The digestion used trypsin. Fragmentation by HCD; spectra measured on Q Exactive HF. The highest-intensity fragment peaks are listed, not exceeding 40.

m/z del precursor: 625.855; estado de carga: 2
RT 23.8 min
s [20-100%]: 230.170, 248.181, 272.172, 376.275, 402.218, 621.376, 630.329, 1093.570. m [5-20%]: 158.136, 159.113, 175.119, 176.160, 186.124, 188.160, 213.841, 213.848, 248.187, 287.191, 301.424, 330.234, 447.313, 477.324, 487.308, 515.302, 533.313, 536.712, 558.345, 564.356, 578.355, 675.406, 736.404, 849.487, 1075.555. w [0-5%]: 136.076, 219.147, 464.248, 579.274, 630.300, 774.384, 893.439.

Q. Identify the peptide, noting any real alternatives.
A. (tmt)-GDLDGSTK(tmt)
Est. probability: 99%

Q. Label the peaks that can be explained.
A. y1 = 376.275; y2 = 477.324; y3 = 564.356; y4 = 621.376; y5 = 736.404; y6 = 849.487; b1 = 287.191; b2 = 402.218; b3 = 515.302; b4 = 630.329; b6 = 774.384; a3 = 487.308; whole tag = 230.170